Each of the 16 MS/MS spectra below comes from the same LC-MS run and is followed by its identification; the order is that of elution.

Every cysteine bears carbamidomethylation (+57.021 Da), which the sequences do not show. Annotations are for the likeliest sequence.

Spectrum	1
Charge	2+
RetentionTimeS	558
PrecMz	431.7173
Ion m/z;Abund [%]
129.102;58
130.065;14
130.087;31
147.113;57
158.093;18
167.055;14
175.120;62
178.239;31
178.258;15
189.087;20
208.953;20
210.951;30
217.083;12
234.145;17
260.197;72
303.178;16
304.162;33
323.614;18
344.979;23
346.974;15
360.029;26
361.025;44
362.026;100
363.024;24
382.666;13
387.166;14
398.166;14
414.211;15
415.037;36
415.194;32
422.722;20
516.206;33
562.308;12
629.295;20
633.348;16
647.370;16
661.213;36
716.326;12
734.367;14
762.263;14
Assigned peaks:
147.11,y1 +K
234.15,y2 +S
387.17,b3 +RDD
516.21,b4 +E
629.30,b5 +L
716.33,b6 +S
129.10,y1-H2O
130.09,y1-NH3
First choice: RDDELSK, 0.95
Calculated monoisotopic mass: 861.4192 Da
Matched intensity: 22%

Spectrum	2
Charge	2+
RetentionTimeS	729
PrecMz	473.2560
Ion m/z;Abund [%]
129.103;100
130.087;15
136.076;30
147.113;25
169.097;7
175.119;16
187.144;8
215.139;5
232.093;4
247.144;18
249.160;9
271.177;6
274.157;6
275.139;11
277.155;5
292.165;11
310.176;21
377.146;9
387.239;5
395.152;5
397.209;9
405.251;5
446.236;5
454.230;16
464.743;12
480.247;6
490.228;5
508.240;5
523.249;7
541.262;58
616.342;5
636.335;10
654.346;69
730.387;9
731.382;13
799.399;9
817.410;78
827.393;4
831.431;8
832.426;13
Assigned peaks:
147.11,y1 +K
310.18,y2 +Y
397.21,y3 +S
454.23,y4 +G
541.26,y5 +S
654.35,y6 +I
817.41,y7 +Y
292.17,b2 +KY
405.25,b3 +I
636.34,b6 +SGS
799.40,b7 +Y
129.10,y1-H2O
130.09,y1-NH3
523.25,y5-H2O
274.16,b2-H2O
275.14,b2-NH3
387.24,b3-H2O
464.74,prec-NH3++
232.09,int(SGS)
249.16,int(YI-CO)
277.16,int(YI)
136.08,immonium Y
First choice: KYISGSYK, 0.99
Calculated monoisotopic mass: 944.4967 Da
Matched intensity: 78%

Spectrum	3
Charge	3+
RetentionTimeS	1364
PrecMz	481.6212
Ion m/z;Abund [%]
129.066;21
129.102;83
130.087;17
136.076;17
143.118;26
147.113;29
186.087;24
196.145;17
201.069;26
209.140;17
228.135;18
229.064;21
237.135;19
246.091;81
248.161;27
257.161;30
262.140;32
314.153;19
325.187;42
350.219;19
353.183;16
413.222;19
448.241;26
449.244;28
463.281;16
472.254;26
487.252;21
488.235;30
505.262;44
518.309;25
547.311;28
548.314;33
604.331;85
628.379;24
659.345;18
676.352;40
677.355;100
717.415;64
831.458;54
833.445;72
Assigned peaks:
628.38,y5
463.28,y8++ +PTV
237.14,b2 +HV
350.22,b3 +I
518.31,b5 +PA
209.14,a2
First choice: HVIPAPTVEVKPR, 0.90
Calculated monoisotopic mass: 1441.8405 Da
Matched intensity: 9%
Probably mixed in: GAGVEVSVDK, charge 2, m/z 480.75; its peaks: b2 129.07, y1 147.11, b3 186.09, y2 262.14, y4 448.24, y5 547.31, y6 676.35

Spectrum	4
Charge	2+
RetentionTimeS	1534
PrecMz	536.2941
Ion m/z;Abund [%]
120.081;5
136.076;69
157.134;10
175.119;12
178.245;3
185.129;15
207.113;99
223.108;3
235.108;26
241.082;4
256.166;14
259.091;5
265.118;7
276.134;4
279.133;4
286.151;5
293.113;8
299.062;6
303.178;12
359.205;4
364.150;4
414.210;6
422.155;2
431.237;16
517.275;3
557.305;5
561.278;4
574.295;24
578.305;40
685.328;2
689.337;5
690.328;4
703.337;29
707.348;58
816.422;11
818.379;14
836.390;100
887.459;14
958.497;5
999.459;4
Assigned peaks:
175.12,y1 +R
359.21,y3 +PS
517.28,y5 +SA
574.30,y6 +G
703.34,y7 +E
816.42,y8 +L
887.46,y9 +A
958.50,y10 +A
185.13,b2 +LA
256.17,b3 +A
685.33,y7-H2O
157.13,a2
First choice: LAALEGSAPSR, 0.99
Calculated monoisotopic mass: 1070.5720 Da
Matched intensity: 22%
Probably mixed in: AYEEFQQR, charge 2, m/z 535.75; its peaks: b2 235.11, y2 303.18, b3 364.15, y3 431.24, y4 578.31, y5 707.35, y6 836.39, y7 999.46

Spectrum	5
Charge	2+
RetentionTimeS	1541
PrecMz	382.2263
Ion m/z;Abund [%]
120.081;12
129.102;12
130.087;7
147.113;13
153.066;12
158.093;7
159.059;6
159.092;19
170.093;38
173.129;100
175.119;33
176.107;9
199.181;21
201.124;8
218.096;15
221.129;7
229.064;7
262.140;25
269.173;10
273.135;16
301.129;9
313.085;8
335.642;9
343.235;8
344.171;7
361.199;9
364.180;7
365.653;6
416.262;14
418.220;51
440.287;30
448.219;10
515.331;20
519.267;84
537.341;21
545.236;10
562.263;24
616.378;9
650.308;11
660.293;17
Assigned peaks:
175.12,y1 +R
416.26,y4 +VAA
515.33,y5 +V
616.38,y6 +T
158.09,y1-NH3
221.13,a2
120.08,immonium F
First choice: FTVVAAR, 0.90
Calculated monoisotopic mass: 762.4388 Da
Matched intensity: 14%

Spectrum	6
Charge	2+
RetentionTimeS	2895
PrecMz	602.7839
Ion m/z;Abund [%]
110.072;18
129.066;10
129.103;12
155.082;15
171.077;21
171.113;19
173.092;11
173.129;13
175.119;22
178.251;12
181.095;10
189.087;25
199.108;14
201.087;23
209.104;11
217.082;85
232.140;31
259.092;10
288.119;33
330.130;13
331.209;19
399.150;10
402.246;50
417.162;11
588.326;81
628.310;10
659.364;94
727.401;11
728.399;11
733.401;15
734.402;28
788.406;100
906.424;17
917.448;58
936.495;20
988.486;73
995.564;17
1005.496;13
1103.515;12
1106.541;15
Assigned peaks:
175.12,y1 +R
232.14,y2 +G
331.21,y3 +V
402.25,y4 +A
588.33,y5 +W
659.36,y6 +A
788.41,y7 +E
917.45,y8 +E
988.49,y9 +A
1103.52,y10 +D
217.08,b2 +TD
288.12,b3 +A
417.16,b4 +E
399.15,b4-H2O
189.09,a2
171.11,int(AV)
173.09,int(AE-CO)
201.09,int(AE)
259.09,int(EE)
330.13,int(AEE)
First choice: TDAEEAWAVGR, 0.99
Calculated monoisotopic mass: 1203.5520 Da
Matched intensity: 73%

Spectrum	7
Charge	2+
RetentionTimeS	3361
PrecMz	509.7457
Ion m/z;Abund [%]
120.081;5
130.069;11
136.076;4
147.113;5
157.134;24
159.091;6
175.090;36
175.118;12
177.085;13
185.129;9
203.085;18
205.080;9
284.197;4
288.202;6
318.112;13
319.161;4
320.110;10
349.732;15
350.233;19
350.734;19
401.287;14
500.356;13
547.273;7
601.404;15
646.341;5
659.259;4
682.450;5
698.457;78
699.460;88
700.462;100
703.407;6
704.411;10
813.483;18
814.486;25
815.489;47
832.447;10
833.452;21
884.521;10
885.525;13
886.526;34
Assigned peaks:
147.11,y1 +K
319.16,y3 +DG
547.27,y5 +DL
646.34,y6 +V
159.09,immonium W
First choice: EGWVDLDGK, 0.90
Calculated monoisotopic mass: 1017.4767 Da
Matched intensity: 4%
Probably mixed in: MADPTVILR, charge 2, m/z 508.28; its peaks: y1 175.12, b2 203.09, y2 288.20, b3 318.11, y3 401.29, y4 500.36, y5 601.40, y6 698.46, y7 813.48, y8 884.52

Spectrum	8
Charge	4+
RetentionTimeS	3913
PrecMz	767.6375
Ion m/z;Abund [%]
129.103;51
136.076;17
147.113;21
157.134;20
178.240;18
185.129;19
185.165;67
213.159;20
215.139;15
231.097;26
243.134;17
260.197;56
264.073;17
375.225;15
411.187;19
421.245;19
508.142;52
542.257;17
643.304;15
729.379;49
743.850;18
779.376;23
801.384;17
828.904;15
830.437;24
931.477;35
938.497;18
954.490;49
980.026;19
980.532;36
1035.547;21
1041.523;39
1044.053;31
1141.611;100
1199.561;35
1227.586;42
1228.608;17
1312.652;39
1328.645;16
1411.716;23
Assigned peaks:
147.11,y1 +K
542.26,y4 +HEE
643.30,y5 +T
954.49,y8 +PTL
1041.52,y9 +S
1227.59,y11 +GE
1328.65,y12 +T
743.85,y14++ +GT
779.38,y15++ +A
828.90,y16++ +V
185.13,b2 +LA
1199.56,b12
1312.65,b13 +L
1411.72,b14 +V
931.48,b28+++
129.10,y1-H2O
157.13,a2
136.08,immonium Y
First choice: LAAYLVDHGSDGLVVAGTTGESPTLTHEEK, 0.90
Calculated monoisotopic mass: 3066.5146 Da
Matched intensity: 42%

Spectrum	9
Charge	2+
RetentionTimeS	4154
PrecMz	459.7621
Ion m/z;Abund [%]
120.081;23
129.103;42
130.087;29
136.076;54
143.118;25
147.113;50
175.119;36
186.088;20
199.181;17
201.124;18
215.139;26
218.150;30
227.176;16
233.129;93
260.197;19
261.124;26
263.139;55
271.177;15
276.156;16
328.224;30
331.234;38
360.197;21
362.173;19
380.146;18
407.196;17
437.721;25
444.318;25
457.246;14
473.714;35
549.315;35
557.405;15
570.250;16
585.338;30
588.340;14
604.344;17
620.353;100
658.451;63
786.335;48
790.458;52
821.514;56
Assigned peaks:
175.12,y1 +R
549.32,y4 +NLF
620.35,y5 +A
790.46,y7 +GL
186.09,b3 +GAG
120.08,immonium F
First choice: GAGLANLFR, 0.99
Calculated monoisotopic mass: 917.5083 Da
Matched intensity: 21%

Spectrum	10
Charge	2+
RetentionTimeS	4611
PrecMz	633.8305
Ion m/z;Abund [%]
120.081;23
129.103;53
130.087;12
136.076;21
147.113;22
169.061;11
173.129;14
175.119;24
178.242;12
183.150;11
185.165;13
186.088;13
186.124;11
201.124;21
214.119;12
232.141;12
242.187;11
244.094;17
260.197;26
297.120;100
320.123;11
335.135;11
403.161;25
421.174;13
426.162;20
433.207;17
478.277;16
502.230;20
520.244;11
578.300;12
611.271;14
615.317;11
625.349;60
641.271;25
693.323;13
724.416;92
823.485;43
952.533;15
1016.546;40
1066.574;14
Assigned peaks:
175.12,y1 +R
232.14,y2 +G
478.28,y4 +FV
625.35,y5 +F
724.42,y6 +V
823.49,y7 +V
952.53,y8 +E
1066.57,y9 +N
297.12,b3-H2O
426.16,b4-H2O
186.09,int(AN)
244.09,int(NE)
120.08,immonium F
First choice: EANEVVFFVGR, 0.99
Calculated monoisotopic mass: 1265.6404 Da
Matched intensity: 49%

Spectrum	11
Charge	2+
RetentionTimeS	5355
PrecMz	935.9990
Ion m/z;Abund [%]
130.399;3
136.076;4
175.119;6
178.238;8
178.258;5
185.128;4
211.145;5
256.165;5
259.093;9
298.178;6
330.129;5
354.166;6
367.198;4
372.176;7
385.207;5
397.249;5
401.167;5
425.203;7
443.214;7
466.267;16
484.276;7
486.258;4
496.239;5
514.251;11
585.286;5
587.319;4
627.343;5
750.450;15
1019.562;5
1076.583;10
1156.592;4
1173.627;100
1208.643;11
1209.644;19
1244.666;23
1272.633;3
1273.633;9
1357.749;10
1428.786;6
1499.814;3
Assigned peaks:
175.12,y1 +R
750.45,y6
1019.56,y9 +PGD
1076.58,y10 +G
1173.63,y11 +P
587.32,y11++
1244.67,y12 +A
1357.75,y13 +L
1428.79,y14 +A
1499.81,y15 +A
259.09,b2 +EE
372.18,b3 +I
443.21,b4 +A
514.25,b5 +A
1156.59,y11-NH3
354.17,b3-H2O
425.20,b4-H2O
496.24,b5-H2O
486.26,a5
185.13,int(IA)
256.17,int(IAA)
385.21,int(EIAA)
136.08,immonium Y
First choice: EEIAALAPGPGDYVLVTR, 0.99
Calculated monoisotopic mass: 1869.9836 Da
Matched intensity: 68%

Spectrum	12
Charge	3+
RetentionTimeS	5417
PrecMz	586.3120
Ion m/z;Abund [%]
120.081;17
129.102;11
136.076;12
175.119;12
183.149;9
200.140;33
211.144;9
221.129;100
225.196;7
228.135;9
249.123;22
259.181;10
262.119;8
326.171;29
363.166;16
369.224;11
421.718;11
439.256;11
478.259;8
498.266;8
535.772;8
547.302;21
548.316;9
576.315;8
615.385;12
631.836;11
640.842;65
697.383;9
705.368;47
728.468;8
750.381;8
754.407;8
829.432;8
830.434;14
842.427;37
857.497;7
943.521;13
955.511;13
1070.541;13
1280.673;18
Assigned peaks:
175.12,y1 +R
547.30,y4 +PFQ
705.37,y6 +GT
842.43,y7 +H
421.72,y7++
955.51,y8 +L
478.26,y8++
1070.54,y9 +D
535.77,y9++
1280.67,y11 +PL
640.84,y11++
697.38,y12++ +L
754.41,y13++ +N
249.12,b2 +TF
363.17,b3 +N
631.84,y11-H2O++
221.13,a2
183.15,int(LP-CO)
200.14,int(NL-CO)
211.14,int(LP)
228.14,int(NL)
262.12,int(FN)
326.17,int(PLD)
439.26,int(LPLD)
576.32,int(PLDLH)
120.08,immonium F
First choice: TFNLPLDLHGTPFQR isolated at M+1, 0.90
Calculated monoisotopic mass: 1754.9104 Da
Matched intensity: 80%

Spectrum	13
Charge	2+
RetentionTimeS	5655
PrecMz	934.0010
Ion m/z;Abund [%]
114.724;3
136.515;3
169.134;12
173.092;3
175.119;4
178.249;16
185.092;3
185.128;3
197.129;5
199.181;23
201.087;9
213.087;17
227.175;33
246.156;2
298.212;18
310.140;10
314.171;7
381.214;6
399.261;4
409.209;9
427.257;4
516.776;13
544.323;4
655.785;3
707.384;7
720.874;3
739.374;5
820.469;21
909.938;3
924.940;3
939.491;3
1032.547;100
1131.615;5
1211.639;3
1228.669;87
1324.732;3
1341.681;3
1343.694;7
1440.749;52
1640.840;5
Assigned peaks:
175.12,y1 +R
246.16,y2 +A
544.32,y5 +QAV
707.38,y6 +Y
820.47,y7 +I
1032.55,y9 +PD
516.78,y9++
1131.62,y10 +V
1228.67,y11 +P
1343.69,y12 +D
1440.75,y13 +P
720.87,y13++
1640.84,y15 +AE
227.18,b2 +LL
298.21,b3 +A
427.26,b4 +E
1211.64,y11-NH3
199.18,a2
399.26,a4
169.13,int(PV-CO)
173.09,int(AE-CO)
185.09,int(PD-CO)
185.13,int(LA)
197.13,int(PV)
201.09,int(AE)
213.09,int(PD)
310.14,int(PDP)
314.17,int(LAE)
409.21,int(PDPV)
First choice: LLAEPDPVPDIYQAVAR, 0.99
Calculated monoisotopic mass: 1865.9887 Da
Matched intensity: 91%

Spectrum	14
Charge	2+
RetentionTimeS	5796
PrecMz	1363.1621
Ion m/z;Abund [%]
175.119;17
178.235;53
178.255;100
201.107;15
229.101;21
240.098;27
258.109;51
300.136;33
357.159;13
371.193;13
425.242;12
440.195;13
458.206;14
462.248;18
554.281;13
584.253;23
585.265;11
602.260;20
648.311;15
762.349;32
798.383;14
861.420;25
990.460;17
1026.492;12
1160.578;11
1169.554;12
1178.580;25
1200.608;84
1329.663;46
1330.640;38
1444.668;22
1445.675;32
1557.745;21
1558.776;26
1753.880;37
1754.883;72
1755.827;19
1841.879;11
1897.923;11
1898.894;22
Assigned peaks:
175.12,y1 +R
462.25,y3 +TW
648.31,y5 +GE
762.35,y6 +N
861.42,y7 +V
990.46,y8 +E
1200.61,y10 +PI
1329.66,y11 +E
1444.67,y12 +D
1557.75,y13 +L
1753.88,y15 +PV
1897.92,y17 +GS
258.11,b2 +EQ
371.19,b3 +I
1169.55,y22-NH3++
240.10,b2-H2O
201.11,int(PM-CO)
229.10,int(PM)
300.14,int(PMA)
357.16,int(PMAG)
425.24,int(PVLD)
458.21,int(PMAGT)
554.28,int(PVLDE)
1445.68,y12 isotope
1754.88,y15 isotope
First choice: EQIPMAGTGSPVLDEPIEVNGETWR, 0.99
Calculated monoisotopic mass: 2724.3065 Da
Matched intensity: 63%

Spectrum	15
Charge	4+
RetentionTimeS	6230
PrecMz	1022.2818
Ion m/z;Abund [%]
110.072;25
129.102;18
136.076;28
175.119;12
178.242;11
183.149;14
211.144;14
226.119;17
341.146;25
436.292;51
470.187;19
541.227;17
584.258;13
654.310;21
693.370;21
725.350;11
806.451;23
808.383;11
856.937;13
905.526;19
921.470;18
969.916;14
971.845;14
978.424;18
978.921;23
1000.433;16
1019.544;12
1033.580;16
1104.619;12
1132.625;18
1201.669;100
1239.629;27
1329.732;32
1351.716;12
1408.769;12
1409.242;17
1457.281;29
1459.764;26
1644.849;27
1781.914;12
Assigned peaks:
175.12,y1 +R
693.37,y5
806.45,y6 +I
905.53,y7 +V
1033.58,y8 +Q
1104.62,y9 +A
1201.67,y10 +P
1329.73,y11 +Q
1644.85,y13 +WE
1781.91,y14 +H
1239.63,y20++
1457.28,y24++
971.85,y24+++
211.14,b2 +LP
654.31,b6
921.47,b9-H2O
183.15,a2
226.12,int(PQ)
341.15,int(PQD)
436.29,int(PPLK)
470.19,int(PQDE)
541.23,int(PQDEA)
584.26,int(PEEEV)
110.07,immonium H
136.08,immonium Y
First choice: LPQDEALATYAPPLKPEEEVIHWEQPAQVIYNQIR, 0.90
Calculated monoisotopic mass: 4085.0898 Da
Matched intensity: 72%

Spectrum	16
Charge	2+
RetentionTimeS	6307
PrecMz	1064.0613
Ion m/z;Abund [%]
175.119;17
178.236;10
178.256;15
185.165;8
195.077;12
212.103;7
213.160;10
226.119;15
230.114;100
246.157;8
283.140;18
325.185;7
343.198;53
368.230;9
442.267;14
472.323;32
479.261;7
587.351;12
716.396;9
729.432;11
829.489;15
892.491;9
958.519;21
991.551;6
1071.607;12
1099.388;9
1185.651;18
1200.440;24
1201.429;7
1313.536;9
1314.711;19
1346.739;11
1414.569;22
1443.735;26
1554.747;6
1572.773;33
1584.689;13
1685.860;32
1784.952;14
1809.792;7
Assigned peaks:
175.12,y1 +R
246.16,y2 +A
472.32,y4 +LI
587.35,y5 +D
716.40,y6 +E
829.49,y7 +L
958.52,y8 +E
1071.61,y9 +L
1185.65,y10 +N
1443.74,y12 +EE
1572.77,y13 +E
1685.86,y14 +L
1784.95,y15 +V
230.11,b2 +TQ
343.20,b3 +I
442.27,b4 +V
212.10,b2-H2O
325.19,b3-H2O
185.17,int(IV-CO)
213.16,int(IV)
First choice: TQIVLEEENLELEDLIAR, 0.99
Calculated monoisotopic mass: 2126.1107 Da
Matched intensity: 65%

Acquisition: Species sampled: Moorella thermoacetica ATCC 39073. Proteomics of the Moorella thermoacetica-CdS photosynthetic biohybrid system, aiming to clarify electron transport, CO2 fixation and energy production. Proteins extracted with 1% SDS and 8 M urea, sonicated, trypsin digested, C18 spin column cleanup; EASY-nano-LC 1200 coupled to Orbitrap Fusion Lumos, DDA, label-free. Sample details: strain: ATCC 39073. Proteins were subjected to digestion with trypsin. MS2 spectra: HCD, acquired on Orbitrap Fusion Lumos.